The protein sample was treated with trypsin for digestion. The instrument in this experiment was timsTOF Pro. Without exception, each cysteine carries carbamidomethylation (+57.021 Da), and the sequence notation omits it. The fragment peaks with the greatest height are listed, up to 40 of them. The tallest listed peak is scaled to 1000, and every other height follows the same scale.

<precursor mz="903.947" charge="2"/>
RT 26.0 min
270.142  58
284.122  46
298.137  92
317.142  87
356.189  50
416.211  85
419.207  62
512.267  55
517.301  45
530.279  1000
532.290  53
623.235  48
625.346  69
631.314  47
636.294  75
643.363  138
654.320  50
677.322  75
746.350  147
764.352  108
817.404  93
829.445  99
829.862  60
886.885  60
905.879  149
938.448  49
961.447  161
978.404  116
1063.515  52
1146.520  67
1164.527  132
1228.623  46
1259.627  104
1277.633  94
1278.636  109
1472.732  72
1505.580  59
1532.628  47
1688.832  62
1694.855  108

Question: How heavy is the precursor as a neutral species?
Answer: From (m/z − 1.00728) × 2 we get 1805.879 Da.

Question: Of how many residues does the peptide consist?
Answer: The peptide is 16 residues long.

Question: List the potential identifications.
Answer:
  STQVYGQDVWLPAETL, almost certain

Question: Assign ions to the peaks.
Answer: 298.137 = int. PAE | 317.142 = b_3 | 416.211 = b_4 | 512.267 = y_5-H2O | 530.279 = y_5 | 625.346 = y_6-H2O | 636.294 = b_6 | 643.363 = y_6 | 746.350 = b_7-H2O | 764.352 = b_7 | 829.445 = y_7 | 1146.520 = b_10-H2O | 1164.527 = b_10 | 1228.623 = y_11 | 1472.732 = y_13-H2O

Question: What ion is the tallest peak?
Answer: mz=530.279; ion=y_5; description=the last 5 residues (PAETL), charge 1+

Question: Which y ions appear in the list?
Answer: y5, y6, y7 and y11.